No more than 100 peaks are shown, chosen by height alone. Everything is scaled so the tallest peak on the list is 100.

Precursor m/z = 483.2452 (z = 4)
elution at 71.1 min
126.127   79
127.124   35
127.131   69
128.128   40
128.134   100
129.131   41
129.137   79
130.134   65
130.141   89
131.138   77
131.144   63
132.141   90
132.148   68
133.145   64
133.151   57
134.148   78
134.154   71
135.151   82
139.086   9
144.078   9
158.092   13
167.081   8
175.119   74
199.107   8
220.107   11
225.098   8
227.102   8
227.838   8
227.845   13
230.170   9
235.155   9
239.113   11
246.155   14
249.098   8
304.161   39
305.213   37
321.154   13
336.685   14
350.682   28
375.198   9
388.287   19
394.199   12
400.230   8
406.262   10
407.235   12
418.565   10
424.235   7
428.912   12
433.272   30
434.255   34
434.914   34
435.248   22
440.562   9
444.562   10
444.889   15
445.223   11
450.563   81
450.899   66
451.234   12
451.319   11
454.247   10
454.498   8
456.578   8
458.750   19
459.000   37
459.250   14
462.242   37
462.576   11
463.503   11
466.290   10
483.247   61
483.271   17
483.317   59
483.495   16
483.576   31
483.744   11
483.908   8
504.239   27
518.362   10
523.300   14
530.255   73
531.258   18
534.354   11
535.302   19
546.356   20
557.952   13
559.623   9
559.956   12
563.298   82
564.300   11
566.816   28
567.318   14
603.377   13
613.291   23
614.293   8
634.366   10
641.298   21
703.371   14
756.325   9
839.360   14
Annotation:
ion	m/z
y1	175.119
y2	304.161
y4	530.255
b1	434.255
b2	563.298
b3 2+	350.682
b4 2+	394.199
b5 3+	407.235
y1-NH3	158.092
y5-H3PO4	613.291
y6-H3PO4 2+	523.300
y7-H3PO4 2+	566.816
a1	406.262
a2	535.302
prec-H3PO4 4+	458.750
cleaved tag	305.213
reporter	126.127
reporter	127.124
reporter	127.131
reporter	128.128
reporter	128.134
reporter	129.131
reporter	129.137
reporter	130.134
reporter	130.141
reporter	131.138
reporter	131.144
reporter	132.141
reporter	132.148
reporter	133.145
reporter	133.151
reporter	134.148
reporter	134.154
reporter	135.151
prec-H3PO4 4+ 13C	459.000
prec-H3PO4 4+ 13C2	459.250
y4 13C	531.258
b2 13C	564.300
y7-H3PO4 2+ 13C	567.318
y5-H3PO4 13C	614.293
Candidates:
* [+304.2071]-EEHSK[+304.2071]T[+79.9663]PEER (0.99)
Chemical formula: C66[13C]14H131N18[15N]4O30P; Precursor error: +1.4 ppm; Share of listed intensity explained: 65%; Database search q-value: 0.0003; From protein: 182 kDa tankyrase-1-binding protein (TNKS1BP1, Q9C0C2); Species: Homo sapiens; Precursor neutral mass: 1928.952 Da

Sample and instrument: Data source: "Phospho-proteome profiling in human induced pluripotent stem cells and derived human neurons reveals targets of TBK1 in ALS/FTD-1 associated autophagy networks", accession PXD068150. The biological source of the sample is Homo sapiens. Experimental condition: method: TMTpro 18-plex, Orbitrap HCD MS2. Peptides were generated by digestion with trypsin. Fragmentation type: HCD.